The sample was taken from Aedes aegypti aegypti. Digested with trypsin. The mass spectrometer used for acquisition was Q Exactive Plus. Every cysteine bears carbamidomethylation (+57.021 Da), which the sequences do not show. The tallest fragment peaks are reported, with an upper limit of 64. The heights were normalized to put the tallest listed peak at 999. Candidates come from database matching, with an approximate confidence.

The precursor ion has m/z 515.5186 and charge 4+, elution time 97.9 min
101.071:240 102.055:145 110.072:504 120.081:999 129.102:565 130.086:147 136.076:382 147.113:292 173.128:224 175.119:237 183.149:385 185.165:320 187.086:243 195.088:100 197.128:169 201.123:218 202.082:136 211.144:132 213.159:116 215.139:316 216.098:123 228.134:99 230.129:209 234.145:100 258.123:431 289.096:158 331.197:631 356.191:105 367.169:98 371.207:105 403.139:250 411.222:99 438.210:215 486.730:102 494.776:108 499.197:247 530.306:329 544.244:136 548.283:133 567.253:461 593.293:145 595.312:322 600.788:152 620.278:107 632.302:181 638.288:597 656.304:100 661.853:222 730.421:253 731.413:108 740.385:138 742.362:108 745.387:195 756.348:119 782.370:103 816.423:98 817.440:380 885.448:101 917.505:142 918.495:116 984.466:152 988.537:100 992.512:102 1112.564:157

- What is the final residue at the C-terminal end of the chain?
  That is lysine (K).

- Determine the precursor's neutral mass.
  Result 2058.045 Da; calc: (m/z − 1.00728) × 4.

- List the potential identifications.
  HGTAAEAVPIKDLYFDPSK
Posterior probability: 99%

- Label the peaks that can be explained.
  * 120.081 = immonium F
* 331.197 = y_3
* 638.288 = b_7
* 129.102 = y_1-H2O
* 110.072 = immonium H
* 567.253 = b_6
* 136.076 = immonium Y
* 147.113 = y_1
* 661.853 = y_11^2
* 438.210 = b_5
* 1112.564 = y_9
* 984.466 = y_8
* 130.086 = y_1-NH3
* 102.055 = immonium E
* 593.293 = y_5
* 620.278 = b_7-H2O
* 195.088 = b_2
* 234.145 = y_2
* 367.169 = b_4

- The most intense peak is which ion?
  The ion immonium F accounts for m/z 120.081: the immonium ion of phenylalanine.

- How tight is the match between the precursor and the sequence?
  Against the calculated m/z of 515.5178, the error is +1.5 ppm.